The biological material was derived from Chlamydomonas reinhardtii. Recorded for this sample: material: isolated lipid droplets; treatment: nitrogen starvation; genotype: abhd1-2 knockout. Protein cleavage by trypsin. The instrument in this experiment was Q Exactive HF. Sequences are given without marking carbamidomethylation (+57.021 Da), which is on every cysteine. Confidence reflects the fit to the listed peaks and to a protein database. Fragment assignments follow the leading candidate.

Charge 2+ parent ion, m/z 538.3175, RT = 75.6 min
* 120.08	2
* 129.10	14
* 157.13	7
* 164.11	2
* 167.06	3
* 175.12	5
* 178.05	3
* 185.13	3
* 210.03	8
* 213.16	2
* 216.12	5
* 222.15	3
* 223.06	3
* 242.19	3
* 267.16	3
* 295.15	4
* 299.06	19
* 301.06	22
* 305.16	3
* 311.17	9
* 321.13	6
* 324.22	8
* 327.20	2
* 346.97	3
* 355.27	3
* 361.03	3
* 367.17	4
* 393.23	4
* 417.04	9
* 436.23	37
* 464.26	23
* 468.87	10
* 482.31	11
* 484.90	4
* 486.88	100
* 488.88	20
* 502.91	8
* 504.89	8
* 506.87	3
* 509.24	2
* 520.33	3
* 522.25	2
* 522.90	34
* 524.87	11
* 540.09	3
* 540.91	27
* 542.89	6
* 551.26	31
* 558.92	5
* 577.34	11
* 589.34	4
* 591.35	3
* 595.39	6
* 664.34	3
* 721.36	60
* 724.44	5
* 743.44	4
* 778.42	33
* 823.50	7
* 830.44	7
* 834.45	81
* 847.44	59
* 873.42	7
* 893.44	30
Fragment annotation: 175.12 = y1 | 436.23 = y4 | 551.26 = y5 | 664.34 = y6 | 721.36 = y7 | 834.45 = y8 | 242.19 = b2 | 355.27 = b3 | 120.08 = immonium F
Top hit: IKIGIN(deam)GFGR 99%
PTMs: deamidation on N6; Precursor error: +1.7 ppm; Intensity explained: 27%; Bonds covered: 6 of 9; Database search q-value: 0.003; Residues whose order the peaks leave open: I1-K2, G7-G9